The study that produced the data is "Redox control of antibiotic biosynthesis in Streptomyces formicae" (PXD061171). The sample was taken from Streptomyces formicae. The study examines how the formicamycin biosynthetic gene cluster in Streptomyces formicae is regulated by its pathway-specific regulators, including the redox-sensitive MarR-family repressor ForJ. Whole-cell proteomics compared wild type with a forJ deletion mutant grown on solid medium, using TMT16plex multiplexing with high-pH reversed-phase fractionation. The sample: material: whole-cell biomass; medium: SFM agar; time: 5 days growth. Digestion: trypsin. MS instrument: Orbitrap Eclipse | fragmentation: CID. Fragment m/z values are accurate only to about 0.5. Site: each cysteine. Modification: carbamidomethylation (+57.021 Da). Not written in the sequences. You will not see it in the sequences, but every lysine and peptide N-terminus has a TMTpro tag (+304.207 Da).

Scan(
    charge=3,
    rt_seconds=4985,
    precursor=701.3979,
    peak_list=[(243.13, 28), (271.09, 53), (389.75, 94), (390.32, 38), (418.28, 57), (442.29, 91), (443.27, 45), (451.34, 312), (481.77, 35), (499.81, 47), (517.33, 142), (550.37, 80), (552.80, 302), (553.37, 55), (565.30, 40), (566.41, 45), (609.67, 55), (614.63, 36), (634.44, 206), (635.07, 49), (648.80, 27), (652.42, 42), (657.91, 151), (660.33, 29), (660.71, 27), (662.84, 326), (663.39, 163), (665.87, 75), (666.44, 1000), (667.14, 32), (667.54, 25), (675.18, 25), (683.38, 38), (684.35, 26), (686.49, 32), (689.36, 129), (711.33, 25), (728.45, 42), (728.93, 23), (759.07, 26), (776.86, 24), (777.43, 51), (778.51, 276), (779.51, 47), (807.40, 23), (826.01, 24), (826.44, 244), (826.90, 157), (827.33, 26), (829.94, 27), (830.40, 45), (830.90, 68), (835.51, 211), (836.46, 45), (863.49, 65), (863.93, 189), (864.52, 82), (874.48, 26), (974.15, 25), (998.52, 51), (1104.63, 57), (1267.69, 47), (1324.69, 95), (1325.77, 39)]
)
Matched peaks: 389.75: y4(2+), 418.28: y5(2+), 451.34: y1, 481.77: b7(2+), 499.81: y6(2+), 517.33: b8(2+), 550.37: y2, 552.80: b9(2+), 634.44: b10(2+), 662.84: b11(2+), 776.86: b13(2+), 778.51: y4, 779.51: y4 13C, 826.44: b14(2+) or y13-H2O(2+), 835.51: y5, 836.46: y5 13C, 863.93: y14(2+), 998.52: y6, 1104.63: b9, 1267.69: b10, 1324.69: b11, 1325.77: b11 13C
Candidate peptides:
1) AGSDLTLAAYGPMVK - 99%
Calculated monoisotopic mass: 2101.1739 Da
Error: -0.9 ppm
Explained intensity: 49%
Cleavages seen: 8 of 14
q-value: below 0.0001
Protein: Pyruvate dehydrogenase E1 component beta subunit (KY5_4134, A0A291QC07)
Protein's organism: Streptomyces formicae
Observed mass: 2101.172 Da
Order not fixed by the main ion series: G2-L7, P12-M13